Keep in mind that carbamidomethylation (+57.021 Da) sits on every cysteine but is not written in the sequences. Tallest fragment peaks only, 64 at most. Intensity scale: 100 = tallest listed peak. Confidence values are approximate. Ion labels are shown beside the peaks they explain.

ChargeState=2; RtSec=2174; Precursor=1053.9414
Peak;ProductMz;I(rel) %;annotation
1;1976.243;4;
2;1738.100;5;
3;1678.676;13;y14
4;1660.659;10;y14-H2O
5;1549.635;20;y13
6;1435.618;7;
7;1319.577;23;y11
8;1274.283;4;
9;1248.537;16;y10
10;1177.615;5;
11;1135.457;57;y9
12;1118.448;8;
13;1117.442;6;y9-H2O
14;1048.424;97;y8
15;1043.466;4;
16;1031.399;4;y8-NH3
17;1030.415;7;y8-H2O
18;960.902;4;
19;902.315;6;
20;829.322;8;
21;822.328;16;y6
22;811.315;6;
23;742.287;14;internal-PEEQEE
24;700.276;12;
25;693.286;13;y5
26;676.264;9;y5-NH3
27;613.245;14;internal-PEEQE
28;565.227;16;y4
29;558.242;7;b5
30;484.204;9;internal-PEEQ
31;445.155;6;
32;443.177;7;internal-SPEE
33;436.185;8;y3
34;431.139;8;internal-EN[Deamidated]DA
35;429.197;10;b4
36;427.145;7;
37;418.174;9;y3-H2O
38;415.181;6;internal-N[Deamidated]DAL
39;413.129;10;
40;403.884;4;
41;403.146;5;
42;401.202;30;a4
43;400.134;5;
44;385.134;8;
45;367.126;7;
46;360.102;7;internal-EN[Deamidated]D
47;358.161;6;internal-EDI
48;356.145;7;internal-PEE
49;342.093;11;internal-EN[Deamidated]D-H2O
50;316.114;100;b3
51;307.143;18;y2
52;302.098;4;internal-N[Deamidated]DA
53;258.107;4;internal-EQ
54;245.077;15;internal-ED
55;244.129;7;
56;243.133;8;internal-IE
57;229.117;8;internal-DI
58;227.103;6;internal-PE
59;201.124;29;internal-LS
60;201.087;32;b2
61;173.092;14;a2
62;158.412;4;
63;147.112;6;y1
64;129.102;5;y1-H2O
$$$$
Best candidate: AEDIEN[Deamidated]DALSPEEQEECK, probability 0.99
Molecular formula: C84H131N21O40S | Monoisotopic mass: 2105.8583 Da | Explained intensity: 84% | Cleavages seen: 14 of 17 | Source protein: E3 SUMO-protein ligase RanBP2 (RANBP2, P49792) | Residues: 691-708 | Taxon: Homo sapiens | Neutral mass: 2105.868 Da

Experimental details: Sampled organism(s): Homo sapiens. Recorded for this sample: clinical group: histologically normal; time: adult; material: CD4+ T cells; extract: basic reversed-phase peptide fractionation; method: basic reversed-phase fractionation, LTQ Orbitrap Elite; fraction: 13. Peptides were generated by digestion with trypsin. For these spectra the fragmentation method was HCD.